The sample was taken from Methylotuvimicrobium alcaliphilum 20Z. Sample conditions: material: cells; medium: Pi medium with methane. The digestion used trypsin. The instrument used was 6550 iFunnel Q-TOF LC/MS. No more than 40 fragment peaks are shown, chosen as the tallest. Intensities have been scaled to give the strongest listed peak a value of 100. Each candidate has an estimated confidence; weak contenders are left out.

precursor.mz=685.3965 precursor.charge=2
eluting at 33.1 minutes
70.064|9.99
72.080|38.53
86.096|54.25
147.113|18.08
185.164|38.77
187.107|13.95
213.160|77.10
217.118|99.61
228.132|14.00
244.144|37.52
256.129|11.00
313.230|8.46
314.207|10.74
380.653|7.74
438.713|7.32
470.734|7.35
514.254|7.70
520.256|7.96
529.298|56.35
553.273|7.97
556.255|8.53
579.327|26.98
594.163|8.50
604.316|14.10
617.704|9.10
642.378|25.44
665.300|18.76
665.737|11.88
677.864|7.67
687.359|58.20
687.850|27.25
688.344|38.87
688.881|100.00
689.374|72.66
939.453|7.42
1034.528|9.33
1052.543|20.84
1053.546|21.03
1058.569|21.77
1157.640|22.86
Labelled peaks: 147.113 is y1; 529.298 is y5; 642.378 is y6; 1058.569 is y10; 1157.640 is y11; 579.327 is y11++; 213.160 is b2; 185.164 is a2; 70.064 is immonium P; 72.080 is immonium V; 86.096 is immonium L/I
Possible peptides: {"LVVSSEIIPSTPK": 0.90}
Elemental formula: C62H108N14O20
Monoisotopic mass: 1368.7864 Da
Intensity explained: 37%
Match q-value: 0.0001
Species: Methylotuvimicrobium alcaliphilum
Observed mass: 1368.778 Da
Residues whose order the peaks leave open: L1-V2, S4-I7, P9-P12